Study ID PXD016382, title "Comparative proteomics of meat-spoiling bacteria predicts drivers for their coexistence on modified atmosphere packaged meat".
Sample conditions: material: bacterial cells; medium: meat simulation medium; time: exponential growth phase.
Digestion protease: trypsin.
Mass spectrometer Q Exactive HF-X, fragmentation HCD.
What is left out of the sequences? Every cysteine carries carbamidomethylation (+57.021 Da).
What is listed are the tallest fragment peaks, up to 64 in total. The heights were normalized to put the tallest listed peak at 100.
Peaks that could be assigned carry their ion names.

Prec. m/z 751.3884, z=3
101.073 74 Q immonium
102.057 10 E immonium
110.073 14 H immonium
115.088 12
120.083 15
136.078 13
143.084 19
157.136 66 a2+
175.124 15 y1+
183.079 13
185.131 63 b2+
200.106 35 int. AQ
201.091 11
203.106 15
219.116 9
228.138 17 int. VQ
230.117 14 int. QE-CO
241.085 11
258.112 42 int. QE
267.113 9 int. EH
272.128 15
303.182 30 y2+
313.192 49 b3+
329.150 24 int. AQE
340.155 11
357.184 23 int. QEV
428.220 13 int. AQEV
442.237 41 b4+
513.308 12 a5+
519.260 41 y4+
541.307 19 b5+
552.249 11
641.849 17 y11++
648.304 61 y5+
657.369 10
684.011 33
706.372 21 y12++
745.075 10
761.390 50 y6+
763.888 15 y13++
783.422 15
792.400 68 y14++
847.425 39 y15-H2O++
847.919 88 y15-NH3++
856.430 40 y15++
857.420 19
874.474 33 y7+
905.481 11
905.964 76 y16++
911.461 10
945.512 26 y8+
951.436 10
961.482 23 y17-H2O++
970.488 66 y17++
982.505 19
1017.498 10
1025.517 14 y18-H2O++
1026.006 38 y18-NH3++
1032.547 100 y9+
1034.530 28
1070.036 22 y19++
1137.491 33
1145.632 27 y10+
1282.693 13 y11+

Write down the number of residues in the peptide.
Residue count: 20.

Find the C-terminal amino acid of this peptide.
R, arginine.

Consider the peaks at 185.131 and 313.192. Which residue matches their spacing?
The residue matching the gap of 128.061 is glutamine (Q), residue mass 128.059.

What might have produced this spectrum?
#1 LAQEVQGN[Deamidated]EHISALIESEQR [0.98]

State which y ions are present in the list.
y1, y2, y4, y5, y6, y7, y8, y9, y10, y11, y12, y13, y14, y15, y16, y17 and y19.

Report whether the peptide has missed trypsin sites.
The peptide contains none.